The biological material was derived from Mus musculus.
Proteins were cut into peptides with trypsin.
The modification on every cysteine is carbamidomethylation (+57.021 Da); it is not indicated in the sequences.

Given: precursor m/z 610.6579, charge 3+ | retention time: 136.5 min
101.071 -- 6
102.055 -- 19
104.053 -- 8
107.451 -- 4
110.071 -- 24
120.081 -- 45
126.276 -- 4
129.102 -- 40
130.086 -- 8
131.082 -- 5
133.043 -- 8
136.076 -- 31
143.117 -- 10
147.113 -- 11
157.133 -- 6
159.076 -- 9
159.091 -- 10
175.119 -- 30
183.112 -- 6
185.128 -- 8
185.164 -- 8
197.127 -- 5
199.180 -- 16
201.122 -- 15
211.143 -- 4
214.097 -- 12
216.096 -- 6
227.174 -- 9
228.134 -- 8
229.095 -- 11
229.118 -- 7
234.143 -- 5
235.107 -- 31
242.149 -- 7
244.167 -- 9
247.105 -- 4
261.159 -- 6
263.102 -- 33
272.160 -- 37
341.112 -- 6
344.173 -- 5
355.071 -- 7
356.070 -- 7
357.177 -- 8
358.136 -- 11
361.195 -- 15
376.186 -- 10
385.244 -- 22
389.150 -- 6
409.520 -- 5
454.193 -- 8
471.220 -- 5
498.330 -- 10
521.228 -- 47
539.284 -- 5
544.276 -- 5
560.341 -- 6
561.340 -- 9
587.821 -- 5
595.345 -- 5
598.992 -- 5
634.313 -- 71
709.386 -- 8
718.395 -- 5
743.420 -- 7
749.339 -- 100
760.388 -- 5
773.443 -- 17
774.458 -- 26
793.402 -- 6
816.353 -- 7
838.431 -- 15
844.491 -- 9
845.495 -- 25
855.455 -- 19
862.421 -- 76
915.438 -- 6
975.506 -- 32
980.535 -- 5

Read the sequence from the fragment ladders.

The precursor is at m/z 610.6579, its charge is 3+, and its neutral mass is 1828.952 Da.

y series | from C-terminus | start H2O + H+ (19.018):
y1 175.119: +156.101 = R
y2 361.195: +186.076 = W
y3 521.228: +160.033 = C(+57.02)
y4 634.313: +113.085 = L/I
y5 749.339: +115.026 = D
y6 862.421: +113.082 = L/I
y7 975.506: +113.085 = L/I
Subtract the last y ion from the whole peptide (MH+): 854.45 = residues not identified by this step

Series: b; read from: N-terminus; start: a proton (1.007):
b2 159.076: +158.069 = tentatively A + S, or G + T, order unknown
b3 272.160: +113.084 = L/I
b4 385.244: +113.084 = L/I
b5 498.330: +113.086 = L/I
b 855.455: +357.125 = residues not identified by this step

Putting the steps together: [gap 158.069]LLL[gap 357.125]LLDLCWR. This is not a full sequence. L = Leu or Ile.

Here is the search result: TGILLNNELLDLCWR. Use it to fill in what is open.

The gap of 158.069 is TG, calculated 158.069.
The gap of 357.125 is NNE, calculated 357.128.
The peptide's calculated mass is 1828.951 Da.

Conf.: 0.99
Explained peaks: 175.119 -> y1, 361.195 -> y2, 521.228 -> y3, 634.313 -> y4, 749.339 -> y5, 862.421 -> y6, 975.506 -> y7, 159.076 -> b2, 272.160 -> b3, 385.244 -> b4, 498.330 -> b5, 855.455 -> b8, 344.173 -> y2-NH3, 595.345 -> b6-NH3, 709.386 -> b7-NH3, 838.431 -> b8-NH3, 131.082 -> a2, 244.167 -> a3, 199.180 -> internal-IL-CO, 201.122 -> internal-LD-CO, 227.174 -> internal-IL, 228.134 -> internal-LN, 229.095 -> internal-NN, 229.118 -> internal-LD, 357.177 -> internal-NEL, 358.136 -> internal-NNE, 389.150 -> internal-DLC, 471.220 -> internal-LNNE, 102.055 -> Imm-E, 133.043 -> Imm-C(cam), 159.091 -> Imm-W